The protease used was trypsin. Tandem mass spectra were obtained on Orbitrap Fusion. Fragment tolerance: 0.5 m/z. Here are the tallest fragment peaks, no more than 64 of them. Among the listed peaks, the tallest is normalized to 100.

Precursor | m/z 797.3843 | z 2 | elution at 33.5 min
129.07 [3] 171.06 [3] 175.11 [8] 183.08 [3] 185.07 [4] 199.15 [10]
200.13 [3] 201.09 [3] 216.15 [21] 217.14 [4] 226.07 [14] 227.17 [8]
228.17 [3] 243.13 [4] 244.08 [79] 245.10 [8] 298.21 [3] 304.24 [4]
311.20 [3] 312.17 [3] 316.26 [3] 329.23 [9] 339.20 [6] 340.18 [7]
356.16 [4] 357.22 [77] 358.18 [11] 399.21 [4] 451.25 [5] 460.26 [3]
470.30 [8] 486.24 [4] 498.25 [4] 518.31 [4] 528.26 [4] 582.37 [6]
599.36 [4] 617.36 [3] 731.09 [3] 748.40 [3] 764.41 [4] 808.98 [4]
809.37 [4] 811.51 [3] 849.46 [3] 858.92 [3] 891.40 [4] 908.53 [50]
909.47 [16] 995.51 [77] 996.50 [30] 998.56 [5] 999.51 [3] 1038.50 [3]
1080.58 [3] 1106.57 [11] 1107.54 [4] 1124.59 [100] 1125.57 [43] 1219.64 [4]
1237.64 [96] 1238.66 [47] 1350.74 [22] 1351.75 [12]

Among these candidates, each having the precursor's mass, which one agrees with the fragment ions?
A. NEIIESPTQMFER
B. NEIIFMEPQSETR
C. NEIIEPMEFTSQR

Option A.

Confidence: 99%
Ion assignments: 175.11: y1 +R, 304.24: y2 +E, 451.25: y3 +F, 811.51: y6 +TQM, 908.53: y7 +P, 995.51: y8 +S, 498.25: y8++, 1124.59: y9 +E, 1237.64: y10 +I, 1350.74: y11 +I, 244.08: b2 +NE, 357.22: b3 +I, 470.30: b4 +I, 599.36: b5 +E, 891.40: y7-NH3, 1106.57: y9-H2O, 1219.64: y10-H2O, 226.07: b2-H2O, 339.20: b3-H2O, 340.18: b3-NH3, 216.15: a2, 329.23: a3, 358.18: b3 isotope, 909.47: y7 isotope, 996.50: y8 isotope, 1125.57: y9 isotope, 1238.66: y10 isotope, 1351.75: y11 isotope